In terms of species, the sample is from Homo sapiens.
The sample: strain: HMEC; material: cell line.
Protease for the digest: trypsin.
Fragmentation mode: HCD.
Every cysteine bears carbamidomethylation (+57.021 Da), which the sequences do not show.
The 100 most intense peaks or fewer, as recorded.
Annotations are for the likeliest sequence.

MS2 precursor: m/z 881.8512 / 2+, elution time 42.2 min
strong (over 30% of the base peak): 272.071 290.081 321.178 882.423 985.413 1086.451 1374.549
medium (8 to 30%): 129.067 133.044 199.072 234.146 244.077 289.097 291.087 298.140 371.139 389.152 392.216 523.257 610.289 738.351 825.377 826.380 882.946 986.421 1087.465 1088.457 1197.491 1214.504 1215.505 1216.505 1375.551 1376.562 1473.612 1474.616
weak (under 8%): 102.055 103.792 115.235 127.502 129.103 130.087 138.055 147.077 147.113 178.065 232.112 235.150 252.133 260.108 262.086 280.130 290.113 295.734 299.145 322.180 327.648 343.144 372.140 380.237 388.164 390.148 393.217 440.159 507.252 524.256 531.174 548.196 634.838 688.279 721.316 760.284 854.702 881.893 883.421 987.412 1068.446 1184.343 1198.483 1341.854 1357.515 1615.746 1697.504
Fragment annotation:
  147.113 y1 +K
  234.146 y2 +S
  321.178 y3 +S
  392.216 y4 +A
  523.257 y5 +M
  610.289 y6 +S
  738.351 y7 +Q
  825.377 y8 +S
  985.413 y9 +C
  1086.451 y10 +T
  1214.504 y11 +Q
  1374.549 y12 +C
  1473.612 y13 +V
  290.081 b2 +EC
  389.152 b3 +V
  129.103 y1-H2O
  130.087 y1-NH3
  721.316 y7-NH3
  1068.446 y10-H2O
  1197.491 y11-NH3
  1357.515 y12-NH3
  272.071 b2-H2O
  371.139 b3-H2O
  531.174 b4-H2O
  760.284 b6-H2O
  102.055 a1
  262.086 a2
  232.112 internal CV-CO
  260.108 internal CV
  289.097 internal CQ
  388.164 internal VCQ
  390.148 internal CQT
  548.196 internal CVCQ
  133.044 imm. C(cam)
  235.150 y2 M+1
  291.087 b2 M+1
  322.180 y3 M+1
  372.140 b3-H2O M+1
  393.217 y4 M+1
  524.256 y5 M+1
  826.380 y8 M+1
  986.421 y9 M+1
  1215.505 y11 M+1
  1216.505 y11 M+2
  1375.551 y12 M+1
  1376.562 y12 M+2
  1474.616 y13 M+1
Sequence: ECVCQTCSQSMASSK (very high)
Chemical formula: C65H111N21O28S4
Monoisotopic mass: 1761.6790 Da
Precursor error: +5.0 ppm
Explained intensity: 69%
Protein: Actin-binding LIM protein 3 (ABLIM3, O94929)
Position in protein: 127-141
Taxon: Homo sapiens